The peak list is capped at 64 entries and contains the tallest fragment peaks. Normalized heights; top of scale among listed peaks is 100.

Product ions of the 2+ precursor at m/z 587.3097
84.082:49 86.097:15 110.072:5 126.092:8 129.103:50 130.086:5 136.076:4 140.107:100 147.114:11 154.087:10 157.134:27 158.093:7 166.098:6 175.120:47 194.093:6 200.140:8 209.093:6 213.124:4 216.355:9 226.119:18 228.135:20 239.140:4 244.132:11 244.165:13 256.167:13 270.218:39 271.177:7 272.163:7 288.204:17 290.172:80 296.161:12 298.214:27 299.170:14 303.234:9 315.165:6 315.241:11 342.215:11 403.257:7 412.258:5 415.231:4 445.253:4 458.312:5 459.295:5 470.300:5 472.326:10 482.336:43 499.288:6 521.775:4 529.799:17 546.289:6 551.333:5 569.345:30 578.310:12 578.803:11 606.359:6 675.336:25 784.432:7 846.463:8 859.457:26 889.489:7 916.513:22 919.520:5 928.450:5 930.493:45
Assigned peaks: 84.082 is imm. K-NH3, 86.097 is imm. L/I, 158.093 is y1-NH3, 175.120 is y1, 226.119 is b2-H2O, 244.132 is b2, 271.177 is y2-NH3, 288.204 is y2, 315.165 is b3, 499.288 is b4, 529.799 is y8 2+, 546.289 is y4, 578.310 is p-H2O 2+, 578.803 is p-NH3 2+, 675.336 is y5, 859.457 is y6, 930.493 is y7
Interpretation: DKAK[Propionyl]EEELR - 90%
Modifications: propionylation on K4 | Chemical formula: C49H84N14O19 | Explained intensity: 31% | Measured neutral mass: 1172.605 Da | Residues the ladder does not order: none

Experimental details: This sample is of Homo sapiens origin. The sample: strain: U2OS; material: cells (histone gel bands from total extract). Peptides were generated by digestion with trypsin. Spectra were recorded on Q Exactive HF using HCD fragmentation.